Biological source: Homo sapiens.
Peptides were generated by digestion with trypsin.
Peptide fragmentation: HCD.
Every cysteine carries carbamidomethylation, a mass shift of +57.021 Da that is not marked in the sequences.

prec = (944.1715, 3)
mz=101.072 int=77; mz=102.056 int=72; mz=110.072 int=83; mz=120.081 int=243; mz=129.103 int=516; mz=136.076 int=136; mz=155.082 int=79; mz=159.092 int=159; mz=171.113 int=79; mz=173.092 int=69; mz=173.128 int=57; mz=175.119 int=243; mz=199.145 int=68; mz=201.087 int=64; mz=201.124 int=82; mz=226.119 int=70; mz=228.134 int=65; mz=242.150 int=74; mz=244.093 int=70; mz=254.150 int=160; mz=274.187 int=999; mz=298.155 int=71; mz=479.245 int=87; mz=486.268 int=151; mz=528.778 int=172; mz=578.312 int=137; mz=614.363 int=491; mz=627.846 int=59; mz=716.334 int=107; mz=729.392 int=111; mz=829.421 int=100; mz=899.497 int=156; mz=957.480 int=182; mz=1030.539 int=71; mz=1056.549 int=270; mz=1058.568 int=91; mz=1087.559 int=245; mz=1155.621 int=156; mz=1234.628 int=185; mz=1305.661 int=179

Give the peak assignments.
mz,ion
175.119,y1 +R
274.187,y2 +V
486.268,y4 +PD
614.363,y5 +K
729.392,y6 +D
899.497,y8 +GI
1030.539,y9 +M
1087.559,y10 +G
1234.628,y11 +F
1305.661,y12 +A
716.334,b6
829.421,b7 +I
957.480,b8 +Q
479.245,b8^2+
1056.549,b9 +V
528.778,b9^2+
1155.621,b10 +V
578.312,b10^2+
627.846,b11^2+ +V
298.155,b2-NH3
155.082,internal AT-H2O
171.113,internal VA
173.092,internal AT
173.128,internal TV-CO
199.145,internal VV
201.124,internal TV
228.134,internal QV
242.150,internal IQ
244.093,internal NE
101.072,imm(Q)
102.056,imm(E)
120.081,imm(F)
159.092,imm(W)

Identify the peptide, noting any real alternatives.
1) KWSANEIQVVVATVAFGMGIDKPDVR, very high, 99%

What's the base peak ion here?
The ion observed at m/z 274.187 is y2. It represents the last 2 residues (VR), charge 1+.